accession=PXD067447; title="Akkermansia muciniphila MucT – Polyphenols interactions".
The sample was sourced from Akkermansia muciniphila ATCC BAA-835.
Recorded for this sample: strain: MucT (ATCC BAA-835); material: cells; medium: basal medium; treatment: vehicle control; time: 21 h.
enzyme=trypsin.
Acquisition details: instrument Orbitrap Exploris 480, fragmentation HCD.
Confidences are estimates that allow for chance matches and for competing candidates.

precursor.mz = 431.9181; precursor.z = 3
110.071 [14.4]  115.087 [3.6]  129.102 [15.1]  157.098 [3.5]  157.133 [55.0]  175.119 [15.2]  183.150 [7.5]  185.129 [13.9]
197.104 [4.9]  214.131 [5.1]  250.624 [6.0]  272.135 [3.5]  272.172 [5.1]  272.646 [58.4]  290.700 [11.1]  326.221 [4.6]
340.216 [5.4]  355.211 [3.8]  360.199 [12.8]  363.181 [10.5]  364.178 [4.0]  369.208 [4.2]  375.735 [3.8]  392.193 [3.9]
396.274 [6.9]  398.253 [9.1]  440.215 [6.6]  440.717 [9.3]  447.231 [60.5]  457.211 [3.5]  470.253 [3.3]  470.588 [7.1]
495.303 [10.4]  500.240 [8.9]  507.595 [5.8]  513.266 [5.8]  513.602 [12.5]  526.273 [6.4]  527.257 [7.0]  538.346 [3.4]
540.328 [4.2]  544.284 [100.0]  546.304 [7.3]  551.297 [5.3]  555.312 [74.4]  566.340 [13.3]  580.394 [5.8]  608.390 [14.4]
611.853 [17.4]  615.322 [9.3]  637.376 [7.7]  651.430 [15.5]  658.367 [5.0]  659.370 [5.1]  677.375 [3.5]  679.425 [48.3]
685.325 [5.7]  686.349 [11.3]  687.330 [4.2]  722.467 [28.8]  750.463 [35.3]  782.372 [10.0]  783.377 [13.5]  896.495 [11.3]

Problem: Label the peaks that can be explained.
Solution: y1 = 175.119; y3 = 360.199; y4 = 447.231; y5 = 544.284; y5(2+) = 272.646; y6 = 615.322; y9 = 896.495; y11(2+) = 555.312; y12(2+) = 611.853; b2 = 185.129; b4 = 398.253; b5 = 495.303; b6 = 608.390; b7 = 679.425; b7(2+) = 340.216; b8 = 750.463; b8(2+) = 375.735; y2-17 = 272.135; y5-18 = 526.273; y5-17 = 527.257; y11-18(2+) = 546.304; a2 = 157.133; a6 = 580.394; a7 = 651.430; a8 = 722.467; internal-GR = 214.131

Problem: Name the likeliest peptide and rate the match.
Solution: ALGRPIAAPSANR 0.99

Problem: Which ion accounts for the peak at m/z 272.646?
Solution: The signal at m/z 272.646 corresponds to y5(2+), namely the last 5 residues (PSANR), charge 2+.

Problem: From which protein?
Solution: Threonylcarbamoyl-AMP synthase (Amuc_0269, B2UMG3), residues 139 to 151.

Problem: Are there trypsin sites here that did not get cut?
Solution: The peptide contains none.